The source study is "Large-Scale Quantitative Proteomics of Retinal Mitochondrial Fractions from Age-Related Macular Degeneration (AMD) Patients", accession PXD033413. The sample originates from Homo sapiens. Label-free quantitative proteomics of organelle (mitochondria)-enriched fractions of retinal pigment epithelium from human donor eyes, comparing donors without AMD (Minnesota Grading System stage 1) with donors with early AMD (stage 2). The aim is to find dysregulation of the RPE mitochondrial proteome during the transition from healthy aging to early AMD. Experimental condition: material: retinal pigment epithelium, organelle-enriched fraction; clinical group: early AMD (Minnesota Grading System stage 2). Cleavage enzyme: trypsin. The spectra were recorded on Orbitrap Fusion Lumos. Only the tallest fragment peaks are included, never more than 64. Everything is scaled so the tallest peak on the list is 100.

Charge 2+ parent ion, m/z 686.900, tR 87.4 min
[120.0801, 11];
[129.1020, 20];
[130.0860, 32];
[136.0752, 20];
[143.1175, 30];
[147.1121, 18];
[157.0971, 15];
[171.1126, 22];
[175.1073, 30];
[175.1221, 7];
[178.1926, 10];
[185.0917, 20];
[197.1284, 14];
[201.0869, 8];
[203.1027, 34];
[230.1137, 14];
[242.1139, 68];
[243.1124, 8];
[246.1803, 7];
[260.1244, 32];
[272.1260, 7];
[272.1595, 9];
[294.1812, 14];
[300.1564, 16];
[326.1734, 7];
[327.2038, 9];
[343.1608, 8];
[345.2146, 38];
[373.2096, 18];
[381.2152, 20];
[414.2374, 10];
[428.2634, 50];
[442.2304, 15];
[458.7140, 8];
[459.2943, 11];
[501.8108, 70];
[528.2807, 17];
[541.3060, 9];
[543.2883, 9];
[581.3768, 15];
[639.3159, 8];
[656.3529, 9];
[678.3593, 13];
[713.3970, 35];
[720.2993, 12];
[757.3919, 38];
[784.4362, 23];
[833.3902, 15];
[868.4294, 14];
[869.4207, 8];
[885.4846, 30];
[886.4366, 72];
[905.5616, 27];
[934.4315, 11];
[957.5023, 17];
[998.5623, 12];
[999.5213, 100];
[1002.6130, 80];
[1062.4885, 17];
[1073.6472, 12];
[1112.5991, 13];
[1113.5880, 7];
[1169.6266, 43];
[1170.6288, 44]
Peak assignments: 175.1221 -> y1; 581.3768 -> y5; 905.5616 -> y8; 1002.6130 -> y9; 501.8108 -> y9 2+; 1073.6472 -> y10; 171.1126 -> b2; 300.1564 -> b3; 143.1175 -> a2; 272.1595 -> a3
Suggested sequence: VAEAPPNLPLPVR 0.99
Formula: C63H105N17O17 | Calculated mass: 1371.7874 Da | Bonds covered: 6 of 12 | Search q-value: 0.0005 | Protein: FHF complex subunit HOOK-interacting protein 1A (FHIP1A, Q05DH4) | Position in protein: 989-1001 | Order not fixed by the main ion series: V1-A2, P6-L8, P9-V12
Likely also present: TTGIIETQFSFK, charge 2, m/z 686.36; its peaks: 147.1121 -> y1; 203.1027 -> b2; 260.1244 -> b3; 294.1812 -> y2; 373.2096 -> b4; 381.2152 -> y3; 528.2807 -> y4; 757.3919 -> y6; 886.4366 -> y7; 999.5213 -> y8; 1112.5991 -> y9; 1169.6266 -> y10